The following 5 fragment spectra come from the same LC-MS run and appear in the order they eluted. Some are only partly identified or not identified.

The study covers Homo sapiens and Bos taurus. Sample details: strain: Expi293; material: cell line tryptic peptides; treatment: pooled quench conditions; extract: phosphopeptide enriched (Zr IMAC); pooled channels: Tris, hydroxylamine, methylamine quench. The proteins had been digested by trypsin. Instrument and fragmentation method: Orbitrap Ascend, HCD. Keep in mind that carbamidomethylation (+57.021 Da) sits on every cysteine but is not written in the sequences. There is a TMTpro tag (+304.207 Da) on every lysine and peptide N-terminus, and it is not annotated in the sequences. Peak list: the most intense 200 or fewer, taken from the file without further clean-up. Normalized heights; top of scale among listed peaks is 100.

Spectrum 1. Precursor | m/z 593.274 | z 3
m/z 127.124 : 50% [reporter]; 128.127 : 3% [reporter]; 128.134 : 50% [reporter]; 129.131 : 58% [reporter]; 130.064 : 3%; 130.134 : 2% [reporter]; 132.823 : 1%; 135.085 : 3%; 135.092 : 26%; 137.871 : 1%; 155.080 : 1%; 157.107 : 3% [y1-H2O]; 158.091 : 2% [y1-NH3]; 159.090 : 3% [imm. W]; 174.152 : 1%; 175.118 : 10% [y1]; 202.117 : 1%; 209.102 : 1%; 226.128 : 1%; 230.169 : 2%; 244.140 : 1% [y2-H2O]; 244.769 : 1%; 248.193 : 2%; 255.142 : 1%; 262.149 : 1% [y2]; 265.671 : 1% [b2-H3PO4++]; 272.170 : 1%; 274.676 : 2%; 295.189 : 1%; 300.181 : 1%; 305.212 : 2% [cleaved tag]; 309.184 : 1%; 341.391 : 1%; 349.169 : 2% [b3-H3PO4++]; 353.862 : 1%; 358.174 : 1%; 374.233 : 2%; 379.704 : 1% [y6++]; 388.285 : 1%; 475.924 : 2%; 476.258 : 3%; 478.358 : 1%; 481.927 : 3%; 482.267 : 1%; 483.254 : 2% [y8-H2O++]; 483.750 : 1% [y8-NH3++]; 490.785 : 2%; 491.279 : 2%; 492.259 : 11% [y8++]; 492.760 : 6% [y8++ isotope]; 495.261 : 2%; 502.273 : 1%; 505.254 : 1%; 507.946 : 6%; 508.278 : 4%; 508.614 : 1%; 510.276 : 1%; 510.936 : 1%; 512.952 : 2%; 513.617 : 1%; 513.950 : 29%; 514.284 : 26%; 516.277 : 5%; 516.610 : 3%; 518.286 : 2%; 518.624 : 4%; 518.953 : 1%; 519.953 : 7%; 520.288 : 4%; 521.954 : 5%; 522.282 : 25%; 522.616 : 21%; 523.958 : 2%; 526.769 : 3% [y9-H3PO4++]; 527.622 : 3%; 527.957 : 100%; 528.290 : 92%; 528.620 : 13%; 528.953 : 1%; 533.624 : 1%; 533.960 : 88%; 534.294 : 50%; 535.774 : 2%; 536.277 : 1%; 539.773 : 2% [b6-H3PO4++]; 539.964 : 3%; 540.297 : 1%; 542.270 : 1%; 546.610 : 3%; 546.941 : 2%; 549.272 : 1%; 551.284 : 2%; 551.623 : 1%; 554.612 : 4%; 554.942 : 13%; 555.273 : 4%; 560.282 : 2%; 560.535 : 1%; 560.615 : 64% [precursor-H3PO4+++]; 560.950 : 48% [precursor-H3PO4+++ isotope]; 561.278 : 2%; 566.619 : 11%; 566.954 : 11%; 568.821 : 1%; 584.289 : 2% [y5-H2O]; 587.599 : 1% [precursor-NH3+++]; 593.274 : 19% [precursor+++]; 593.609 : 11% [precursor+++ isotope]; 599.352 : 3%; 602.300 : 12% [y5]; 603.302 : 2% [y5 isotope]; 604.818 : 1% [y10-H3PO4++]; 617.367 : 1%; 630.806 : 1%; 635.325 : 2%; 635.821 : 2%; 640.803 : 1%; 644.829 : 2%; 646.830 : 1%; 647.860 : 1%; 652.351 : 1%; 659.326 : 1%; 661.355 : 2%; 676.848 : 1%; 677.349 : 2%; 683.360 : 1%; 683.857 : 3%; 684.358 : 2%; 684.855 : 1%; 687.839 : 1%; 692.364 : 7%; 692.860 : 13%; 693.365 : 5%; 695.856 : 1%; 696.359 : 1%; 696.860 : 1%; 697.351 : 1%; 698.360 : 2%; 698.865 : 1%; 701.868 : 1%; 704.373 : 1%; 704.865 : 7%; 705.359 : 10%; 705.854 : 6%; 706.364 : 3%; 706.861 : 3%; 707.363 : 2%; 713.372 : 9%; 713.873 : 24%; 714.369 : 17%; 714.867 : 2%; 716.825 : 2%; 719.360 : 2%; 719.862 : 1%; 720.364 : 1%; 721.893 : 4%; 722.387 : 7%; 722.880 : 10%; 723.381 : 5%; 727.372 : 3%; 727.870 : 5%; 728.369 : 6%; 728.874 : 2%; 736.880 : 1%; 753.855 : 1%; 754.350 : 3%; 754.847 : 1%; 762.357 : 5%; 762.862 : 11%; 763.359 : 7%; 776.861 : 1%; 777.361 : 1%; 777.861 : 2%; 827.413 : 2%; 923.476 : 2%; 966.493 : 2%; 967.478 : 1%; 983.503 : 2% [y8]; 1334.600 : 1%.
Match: S[Phospho]RS[Phospho]PQRPGWSR
Probability: 0.99
Backbone bonds with an ion: 5 of 10; Residues whose order the peaks leave open: S1-S3, P4-Q5, P7-W9

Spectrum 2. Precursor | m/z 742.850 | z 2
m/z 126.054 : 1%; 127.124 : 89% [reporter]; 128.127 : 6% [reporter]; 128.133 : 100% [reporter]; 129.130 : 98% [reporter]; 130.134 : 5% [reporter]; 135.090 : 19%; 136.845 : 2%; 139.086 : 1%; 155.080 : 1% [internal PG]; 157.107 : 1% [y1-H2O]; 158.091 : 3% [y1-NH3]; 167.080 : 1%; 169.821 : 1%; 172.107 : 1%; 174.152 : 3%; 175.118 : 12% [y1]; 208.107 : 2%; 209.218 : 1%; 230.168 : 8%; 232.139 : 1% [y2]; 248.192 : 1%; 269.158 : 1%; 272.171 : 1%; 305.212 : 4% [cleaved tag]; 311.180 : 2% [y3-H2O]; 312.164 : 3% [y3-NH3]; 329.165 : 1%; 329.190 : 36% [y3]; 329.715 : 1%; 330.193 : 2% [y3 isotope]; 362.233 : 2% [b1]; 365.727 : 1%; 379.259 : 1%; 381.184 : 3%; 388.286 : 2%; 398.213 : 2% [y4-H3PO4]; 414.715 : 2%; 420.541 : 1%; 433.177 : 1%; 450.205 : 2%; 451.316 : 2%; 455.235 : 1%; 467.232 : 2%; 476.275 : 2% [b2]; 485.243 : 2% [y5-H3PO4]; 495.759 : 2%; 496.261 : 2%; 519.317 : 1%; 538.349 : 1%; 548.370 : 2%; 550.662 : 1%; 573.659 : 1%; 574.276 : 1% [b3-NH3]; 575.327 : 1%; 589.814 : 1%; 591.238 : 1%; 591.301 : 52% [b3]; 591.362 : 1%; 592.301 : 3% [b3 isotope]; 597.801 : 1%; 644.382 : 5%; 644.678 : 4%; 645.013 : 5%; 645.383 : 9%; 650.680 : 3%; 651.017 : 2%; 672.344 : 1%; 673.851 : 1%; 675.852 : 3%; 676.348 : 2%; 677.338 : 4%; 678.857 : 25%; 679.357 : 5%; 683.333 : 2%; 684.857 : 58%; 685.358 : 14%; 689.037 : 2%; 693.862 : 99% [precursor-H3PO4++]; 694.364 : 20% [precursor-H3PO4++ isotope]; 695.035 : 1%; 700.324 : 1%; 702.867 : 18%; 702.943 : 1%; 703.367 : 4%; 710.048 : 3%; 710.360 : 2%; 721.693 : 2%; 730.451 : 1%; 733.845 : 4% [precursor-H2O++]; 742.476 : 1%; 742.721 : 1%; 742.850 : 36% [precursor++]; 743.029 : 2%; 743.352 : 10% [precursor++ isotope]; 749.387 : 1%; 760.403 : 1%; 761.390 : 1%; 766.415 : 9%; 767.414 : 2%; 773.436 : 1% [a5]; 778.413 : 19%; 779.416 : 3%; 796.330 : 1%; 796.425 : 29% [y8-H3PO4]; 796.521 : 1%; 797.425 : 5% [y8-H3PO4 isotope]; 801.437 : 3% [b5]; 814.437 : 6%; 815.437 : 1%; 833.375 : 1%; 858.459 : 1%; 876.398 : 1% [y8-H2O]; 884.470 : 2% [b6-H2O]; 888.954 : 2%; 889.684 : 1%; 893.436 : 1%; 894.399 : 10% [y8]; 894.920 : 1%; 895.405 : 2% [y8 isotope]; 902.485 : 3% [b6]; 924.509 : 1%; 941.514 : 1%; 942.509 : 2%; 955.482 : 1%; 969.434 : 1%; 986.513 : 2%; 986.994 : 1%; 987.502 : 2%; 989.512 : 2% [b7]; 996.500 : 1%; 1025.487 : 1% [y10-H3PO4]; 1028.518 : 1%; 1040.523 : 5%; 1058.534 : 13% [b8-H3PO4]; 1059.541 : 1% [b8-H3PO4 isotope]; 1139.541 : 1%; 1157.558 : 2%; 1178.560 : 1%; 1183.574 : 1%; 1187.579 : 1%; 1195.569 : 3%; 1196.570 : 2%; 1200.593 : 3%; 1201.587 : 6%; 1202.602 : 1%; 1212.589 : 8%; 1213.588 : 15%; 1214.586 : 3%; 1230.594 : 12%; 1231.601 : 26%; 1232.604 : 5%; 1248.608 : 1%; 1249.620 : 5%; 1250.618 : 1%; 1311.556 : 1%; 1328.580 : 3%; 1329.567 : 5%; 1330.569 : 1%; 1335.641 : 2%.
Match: GNDPLTSS[Phospho]PGR
Probability: 0.99
Backbone bonds with an ion: 9 of 10; Organism: Homo sapiens; Residues whose order the peaks leave open: P4-L5

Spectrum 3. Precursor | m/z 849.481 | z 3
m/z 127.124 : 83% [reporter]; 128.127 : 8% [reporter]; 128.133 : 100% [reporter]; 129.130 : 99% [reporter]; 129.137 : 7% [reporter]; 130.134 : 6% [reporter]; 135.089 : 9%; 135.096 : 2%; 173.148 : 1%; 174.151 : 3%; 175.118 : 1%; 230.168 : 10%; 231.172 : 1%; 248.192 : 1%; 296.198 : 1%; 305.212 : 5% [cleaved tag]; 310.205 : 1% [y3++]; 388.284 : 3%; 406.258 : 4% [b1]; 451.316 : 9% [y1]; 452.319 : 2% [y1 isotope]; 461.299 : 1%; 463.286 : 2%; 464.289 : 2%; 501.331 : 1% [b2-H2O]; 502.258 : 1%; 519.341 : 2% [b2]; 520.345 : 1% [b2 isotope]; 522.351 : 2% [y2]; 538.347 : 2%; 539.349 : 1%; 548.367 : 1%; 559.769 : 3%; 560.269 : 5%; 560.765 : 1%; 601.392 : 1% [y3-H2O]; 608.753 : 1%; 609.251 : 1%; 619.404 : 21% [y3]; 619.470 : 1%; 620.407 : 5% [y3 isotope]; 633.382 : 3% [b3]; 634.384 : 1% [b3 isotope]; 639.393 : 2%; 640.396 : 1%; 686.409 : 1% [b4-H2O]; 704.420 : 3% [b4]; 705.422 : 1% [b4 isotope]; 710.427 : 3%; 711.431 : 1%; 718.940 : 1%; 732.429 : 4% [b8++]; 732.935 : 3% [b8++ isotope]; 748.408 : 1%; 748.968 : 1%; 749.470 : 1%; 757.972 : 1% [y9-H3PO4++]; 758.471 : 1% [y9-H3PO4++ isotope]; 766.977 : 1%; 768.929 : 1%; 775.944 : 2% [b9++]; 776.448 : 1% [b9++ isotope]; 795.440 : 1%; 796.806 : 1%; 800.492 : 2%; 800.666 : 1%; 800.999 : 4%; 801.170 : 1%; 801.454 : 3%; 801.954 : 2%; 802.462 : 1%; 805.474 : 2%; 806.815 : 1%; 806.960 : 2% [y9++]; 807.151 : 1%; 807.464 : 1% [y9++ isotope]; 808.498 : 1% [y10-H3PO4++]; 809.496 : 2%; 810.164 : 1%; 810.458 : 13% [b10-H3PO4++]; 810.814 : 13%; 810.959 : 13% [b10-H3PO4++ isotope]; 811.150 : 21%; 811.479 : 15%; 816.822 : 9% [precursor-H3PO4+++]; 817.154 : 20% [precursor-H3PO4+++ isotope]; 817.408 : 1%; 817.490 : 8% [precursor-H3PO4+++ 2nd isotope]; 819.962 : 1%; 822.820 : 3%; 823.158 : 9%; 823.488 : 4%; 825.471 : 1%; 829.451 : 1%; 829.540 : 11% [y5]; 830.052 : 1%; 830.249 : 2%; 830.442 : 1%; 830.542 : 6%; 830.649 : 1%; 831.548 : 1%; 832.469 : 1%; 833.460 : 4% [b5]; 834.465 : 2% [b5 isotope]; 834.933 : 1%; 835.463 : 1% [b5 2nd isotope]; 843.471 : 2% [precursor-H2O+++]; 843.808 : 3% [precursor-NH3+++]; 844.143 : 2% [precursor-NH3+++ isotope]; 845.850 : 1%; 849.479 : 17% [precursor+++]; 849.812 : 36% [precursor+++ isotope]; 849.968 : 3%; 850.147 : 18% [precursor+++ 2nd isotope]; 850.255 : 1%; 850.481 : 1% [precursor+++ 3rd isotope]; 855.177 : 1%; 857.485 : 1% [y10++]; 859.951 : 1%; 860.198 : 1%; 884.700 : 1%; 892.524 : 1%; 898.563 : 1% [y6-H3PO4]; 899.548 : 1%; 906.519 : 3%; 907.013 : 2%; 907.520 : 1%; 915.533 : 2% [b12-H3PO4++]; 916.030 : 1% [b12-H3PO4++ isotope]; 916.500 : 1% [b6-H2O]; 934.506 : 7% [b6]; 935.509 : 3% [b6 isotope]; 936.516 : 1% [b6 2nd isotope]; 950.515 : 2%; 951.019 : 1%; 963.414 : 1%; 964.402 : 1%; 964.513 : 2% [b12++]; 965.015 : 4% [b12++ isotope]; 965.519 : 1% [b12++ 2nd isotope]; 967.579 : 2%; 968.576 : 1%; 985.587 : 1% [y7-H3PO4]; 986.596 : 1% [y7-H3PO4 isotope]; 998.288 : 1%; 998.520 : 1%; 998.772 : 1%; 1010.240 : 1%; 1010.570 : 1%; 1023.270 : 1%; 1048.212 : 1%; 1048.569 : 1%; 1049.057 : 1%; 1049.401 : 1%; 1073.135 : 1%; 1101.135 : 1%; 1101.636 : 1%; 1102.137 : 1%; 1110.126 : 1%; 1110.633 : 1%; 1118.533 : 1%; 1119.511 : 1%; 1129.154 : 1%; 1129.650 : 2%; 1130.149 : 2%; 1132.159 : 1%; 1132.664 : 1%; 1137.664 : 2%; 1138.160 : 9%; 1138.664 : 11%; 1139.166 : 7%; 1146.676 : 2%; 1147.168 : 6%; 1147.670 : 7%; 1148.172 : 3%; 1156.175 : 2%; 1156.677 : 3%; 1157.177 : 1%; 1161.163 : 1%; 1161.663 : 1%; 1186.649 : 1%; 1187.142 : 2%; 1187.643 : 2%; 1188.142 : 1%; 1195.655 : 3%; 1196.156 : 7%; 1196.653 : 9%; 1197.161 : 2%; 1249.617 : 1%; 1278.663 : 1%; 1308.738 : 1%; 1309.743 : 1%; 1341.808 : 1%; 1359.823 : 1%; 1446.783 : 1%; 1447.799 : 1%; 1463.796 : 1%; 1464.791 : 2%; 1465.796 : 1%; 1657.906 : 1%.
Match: TLNAETPKSS[Phospho]PLPAK
Probability: 0.98
Backbone bonds with an ion: 12 of 14; Organism: Homo sapiens; Residues whose order the peaks leave open: P7-K8, P11-L12

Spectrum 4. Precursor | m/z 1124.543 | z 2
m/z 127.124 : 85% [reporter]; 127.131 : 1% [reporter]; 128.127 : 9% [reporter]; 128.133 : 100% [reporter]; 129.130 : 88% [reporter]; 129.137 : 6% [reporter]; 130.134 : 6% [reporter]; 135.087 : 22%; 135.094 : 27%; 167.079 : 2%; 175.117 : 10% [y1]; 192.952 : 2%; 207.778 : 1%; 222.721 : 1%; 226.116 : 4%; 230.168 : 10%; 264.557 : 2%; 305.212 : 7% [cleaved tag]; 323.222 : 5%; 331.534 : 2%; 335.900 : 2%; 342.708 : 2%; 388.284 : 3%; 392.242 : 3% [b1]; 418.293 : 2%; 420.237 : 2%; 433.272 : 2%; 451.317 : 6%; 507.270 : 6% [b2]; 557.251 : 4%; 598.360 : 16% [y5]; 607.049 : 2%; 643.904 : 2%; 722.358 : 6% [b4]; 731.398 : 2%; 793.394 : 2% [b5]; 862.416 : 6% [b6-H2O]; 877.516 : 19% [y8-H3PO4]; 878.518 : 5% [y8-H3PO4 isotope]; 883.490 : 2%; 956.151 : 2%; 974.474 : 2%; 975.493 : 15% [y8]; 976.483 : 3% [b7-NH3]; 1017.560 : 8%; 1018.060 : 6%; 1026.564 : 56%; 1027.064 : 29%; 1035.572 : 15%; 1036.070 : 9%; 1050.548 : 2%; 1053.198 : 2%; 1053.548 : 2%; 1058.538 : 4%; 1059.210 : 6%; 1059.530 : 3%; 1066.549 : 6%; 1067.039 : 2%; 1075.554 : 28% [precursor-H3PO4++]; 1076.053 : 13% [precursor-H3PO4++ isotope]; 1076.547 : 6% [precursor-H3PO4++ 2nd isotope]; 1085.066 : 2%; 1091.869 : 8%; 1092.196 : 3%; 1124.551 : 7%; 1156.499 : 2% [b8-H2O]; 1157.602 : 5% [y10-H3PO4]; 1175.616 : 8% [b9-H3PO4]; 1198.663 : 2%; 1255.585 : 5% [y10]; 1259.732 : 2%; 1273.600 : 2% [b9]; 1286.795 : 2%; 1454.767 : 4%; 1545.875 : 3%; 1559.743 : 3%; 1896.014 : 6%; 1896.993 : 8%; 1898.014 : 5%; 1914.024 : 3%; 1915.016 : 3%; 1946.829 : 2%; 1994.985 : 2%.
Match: SDSQASLT[Phospho]VPLS[Phospho]PQVVR
Probability: 0.75
Runners-up: SDSQAS[Phospho]LTVPLS[Phospho]PQVVR 0.20
The site of the modification is ambiguous.
Organism: Homo sapiens

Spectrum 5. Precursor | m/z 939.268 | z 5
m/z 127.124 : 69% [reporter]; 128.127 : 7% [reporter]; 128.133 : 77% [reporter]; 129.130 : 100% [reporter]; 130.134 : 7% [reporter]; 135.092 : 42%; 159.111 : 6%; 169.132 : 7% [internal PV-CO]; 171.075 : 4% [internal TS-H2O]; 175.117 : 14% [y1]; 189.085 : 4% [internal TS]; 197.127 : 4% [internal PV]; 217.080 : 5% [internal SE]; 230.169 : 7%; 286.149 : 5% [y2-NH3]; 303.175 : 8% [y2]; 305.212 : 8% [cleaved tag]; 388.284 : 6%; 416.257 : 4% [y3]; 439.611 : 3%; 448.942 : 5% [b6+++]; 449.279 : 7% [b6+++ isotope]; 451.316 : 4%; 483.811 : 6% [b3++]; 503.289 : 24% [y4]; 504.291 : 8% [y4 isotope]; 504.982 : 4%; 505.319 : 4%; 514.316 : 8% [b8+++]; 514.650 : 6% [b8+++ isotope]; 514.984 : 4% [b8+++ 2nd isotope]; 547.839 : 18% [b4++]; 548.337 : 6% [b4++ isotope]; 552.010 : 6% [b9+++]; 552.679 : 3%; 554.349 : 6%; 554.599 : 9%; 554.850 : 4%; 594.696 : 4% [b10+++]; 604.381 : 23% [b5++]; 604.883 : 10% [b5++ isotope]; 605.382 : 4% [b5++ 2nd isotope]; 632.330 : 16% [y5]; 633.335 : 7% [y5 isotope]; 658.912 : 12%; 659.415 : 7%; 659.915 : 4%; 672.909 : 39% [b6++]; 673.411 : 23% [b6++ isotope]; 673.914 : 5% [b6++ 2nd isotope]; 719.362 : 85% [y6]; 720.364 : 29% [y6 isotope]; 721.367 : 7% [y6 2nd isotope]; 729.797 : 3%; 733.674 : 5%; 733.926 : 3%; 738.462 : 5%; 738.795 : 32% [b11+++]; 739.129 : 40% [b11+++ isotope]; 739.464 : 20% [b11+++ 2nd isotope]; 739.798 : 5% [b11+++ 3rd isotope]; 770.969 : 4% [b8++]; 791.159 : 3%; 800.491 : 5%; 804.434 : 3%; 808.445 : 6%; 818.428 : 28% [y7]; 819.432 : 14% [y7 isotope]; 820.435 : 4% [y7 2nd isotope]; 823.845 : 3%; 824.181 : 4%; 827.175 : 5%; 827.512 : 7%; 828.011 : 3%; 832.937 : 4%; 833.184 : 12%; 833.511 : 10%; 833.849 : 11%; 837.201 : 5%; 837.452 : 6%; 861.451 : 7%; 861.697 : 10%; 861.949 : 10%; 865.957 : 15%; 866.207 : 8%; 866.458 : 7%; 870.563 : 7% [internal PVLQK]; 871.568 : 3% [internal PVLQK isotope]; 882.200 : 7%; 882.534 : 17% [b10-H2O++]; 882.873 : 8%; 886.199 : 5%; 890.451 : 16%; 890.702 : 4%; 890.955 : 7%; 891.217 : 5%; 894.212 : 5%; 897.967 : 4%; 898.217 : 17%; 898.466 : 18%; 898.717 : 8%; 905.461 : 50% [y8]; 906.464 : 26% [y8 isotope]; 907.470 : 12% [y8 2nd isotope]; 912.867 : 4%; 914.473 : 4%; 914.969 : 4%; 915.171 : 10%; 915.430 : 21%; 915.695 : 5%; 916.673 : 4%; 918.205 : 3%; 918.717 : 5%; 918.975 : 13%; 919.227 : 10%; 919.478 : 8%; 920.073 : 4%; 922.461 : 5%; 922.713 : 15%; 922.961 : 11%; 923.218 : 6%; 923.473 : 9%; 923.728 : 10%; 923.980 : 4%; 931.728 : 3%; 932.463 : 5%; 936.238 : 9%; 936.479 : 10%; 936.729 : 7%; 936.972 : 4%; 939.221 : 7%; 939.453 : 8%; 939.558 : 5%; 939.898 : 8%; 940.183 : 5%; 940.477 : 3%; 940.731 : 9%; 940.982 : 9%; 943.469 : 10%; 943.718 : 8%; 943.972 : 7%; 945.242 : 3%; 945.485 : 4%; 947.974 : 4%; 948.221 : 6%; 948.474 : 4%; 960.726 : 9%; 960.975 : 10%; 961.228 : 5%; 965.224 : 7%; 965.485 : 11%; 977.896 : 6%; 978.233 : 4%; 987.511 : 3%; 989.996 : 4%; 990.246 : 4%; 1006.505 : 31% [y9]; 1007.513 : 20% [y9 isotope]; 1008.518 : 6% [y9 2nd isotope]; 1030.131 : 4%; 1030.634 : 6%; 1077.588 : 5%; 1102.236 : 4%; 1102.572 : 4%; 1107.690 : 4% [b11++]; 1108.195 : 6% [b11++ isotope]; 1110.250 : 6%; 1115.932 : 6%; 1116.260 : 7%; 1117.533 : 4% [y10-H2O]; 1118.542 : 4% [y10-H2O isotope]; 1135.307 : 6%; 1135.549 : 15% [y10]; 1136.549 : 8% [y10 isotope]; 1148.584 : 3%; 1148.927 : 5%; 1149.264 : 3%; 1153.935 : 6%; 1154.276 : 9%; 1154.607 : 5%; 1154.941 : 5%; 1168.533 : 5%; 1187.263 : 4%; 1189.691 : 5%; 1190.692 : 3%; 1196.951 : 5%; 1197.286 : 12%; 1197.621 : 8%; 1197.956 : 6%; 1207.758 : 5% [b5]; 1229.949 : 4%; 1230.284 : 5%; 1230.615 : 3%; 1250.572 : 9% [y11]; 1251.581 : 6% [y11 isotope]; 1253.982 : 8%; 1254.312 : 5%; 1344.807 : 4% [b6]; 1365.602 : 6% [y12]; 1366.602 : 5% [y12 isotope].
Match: KTQQLHPVLQKPS[Phospho]VFGNDSDDDDETSVSESLQR
Probability: 0.55
Runners-up: KTQQLHPVLQKPSVFGNDS[Phospho]DDDDETSVSESLQR 0.45
The site of the modification is ambiguous.
Organism: Homo sapiens